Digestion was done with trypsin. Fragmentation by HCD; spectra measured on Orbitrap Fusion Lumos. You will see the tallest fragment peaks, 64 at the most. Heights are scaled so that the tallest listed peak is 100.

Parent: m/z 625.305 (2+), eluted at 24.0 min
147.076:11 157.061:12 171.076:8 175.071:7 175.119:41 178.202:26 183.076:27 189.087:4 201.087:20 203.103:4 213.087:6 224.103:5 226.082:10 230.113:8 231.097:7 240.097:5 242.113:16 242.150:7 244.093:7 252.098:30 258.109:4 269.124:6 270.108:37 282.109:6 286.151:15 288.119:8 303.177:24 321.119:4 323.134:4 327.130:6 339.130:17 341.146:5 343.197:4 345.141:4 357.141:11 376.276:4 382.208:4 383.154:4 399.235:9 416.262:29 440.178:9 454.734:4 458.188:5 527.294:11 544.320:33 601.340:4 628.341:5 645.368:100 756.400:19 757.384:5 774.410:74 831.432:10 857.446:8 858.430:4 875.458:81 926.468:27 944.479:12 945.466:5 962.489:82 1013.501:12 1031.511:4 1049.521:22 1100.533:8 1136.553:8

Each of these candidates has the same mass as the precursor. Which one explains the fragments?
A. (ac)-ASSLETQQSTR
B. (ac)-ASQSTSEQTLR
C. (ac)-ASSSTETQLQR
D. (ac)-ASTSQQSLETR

C. Matched ions (b and y): 6 for A, 4 for B, 12 for C and 4 for D.

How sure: 0.99
Fragment matches: 147.076 int(SS-CO), 157.061 int(SS-H2O), 171.076 int(ST-H2O), 175.071 int(SS), 175.119 y1+, 183.076 b2-H2O+, 189.087 int(ST), 201.087 b2+, 203.103 int(TE-CO), 213.087 int(TE-H2O), 230.113 int(TQ), 231.097 int(TE), 242.150 int(QL), 270.108 b3-H2O+, 286.151 y2-NH3+, 288.119 b3+, 303.177 y2+, 343.197 int(TQL), 357.141 b4-H2O+, 399.235 y3-NH3+, 416.262 y3+, 458.188 b5-H2O+, 527.294 y4-NH3+, 544.320 y4+, 628.341 y5-NH3+, 645.368 y5+, 756.400 y6-H2O+, 757.384 y6-NH3+, 774.410 y6+, 857.446 y7-H2O+, 858.430 y7-NH3+, 875.458 y7+, 944.479 y8-H2O+, 945.466 y8-NH3+, 962.489 y8+, 1031.511 y9-H2O+, 1049.521 y9+, 1136.553 y10+